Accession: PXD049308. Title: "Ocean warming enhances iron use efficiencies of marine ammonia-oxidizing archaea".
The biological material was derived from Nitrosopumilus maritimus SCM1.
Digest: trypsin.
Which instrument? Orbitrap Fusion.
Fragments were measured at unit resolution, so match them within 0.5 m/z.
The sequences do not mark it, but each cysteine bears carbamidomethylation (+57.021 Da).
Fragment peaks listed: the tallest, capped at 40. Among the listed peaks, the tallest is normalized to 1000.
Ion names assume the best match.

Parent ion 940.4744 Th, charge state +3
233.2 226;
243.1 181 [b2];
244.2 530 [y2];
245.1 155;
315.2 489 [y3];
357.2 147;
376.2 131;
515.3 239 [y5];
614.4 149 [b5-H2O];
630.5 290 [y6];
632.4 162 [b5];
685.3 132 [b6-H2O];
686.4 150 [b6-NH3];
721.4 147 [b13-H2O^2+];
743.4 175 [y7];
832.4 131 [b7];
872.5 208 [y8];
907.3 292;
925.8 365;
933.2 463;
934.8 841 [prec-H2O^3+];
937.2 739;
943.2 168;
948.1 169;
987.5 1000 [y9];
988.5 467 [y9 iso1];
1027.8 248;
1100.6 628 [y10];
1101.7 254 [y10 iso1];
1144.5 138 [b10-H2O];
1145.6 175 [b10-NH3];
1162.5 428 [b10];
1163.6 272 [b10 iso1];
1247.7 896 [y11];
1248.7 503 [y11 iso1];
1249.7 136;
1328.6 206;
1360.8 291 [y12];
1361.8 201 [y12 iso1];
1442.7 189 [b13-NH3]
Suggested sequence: EIFNQAEENSPSIIFIDEIDSIAPK 99%
Molecular formula: C126H195N29O44
Calculated mass: 2818.3913 Da
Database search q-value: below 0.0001
Source protein: AAA family ATPase, CDC48 subfamily (Nmar_0011, A9A502)
Location: 261-285
Species: Nitrosopumilus maritimus
Observed mass: 2818.401 Da
Order not shown by the fragments: E1-I2, F3-Q5, A6-E7, E8-S10, P11-I13, S21-I22, P24-K25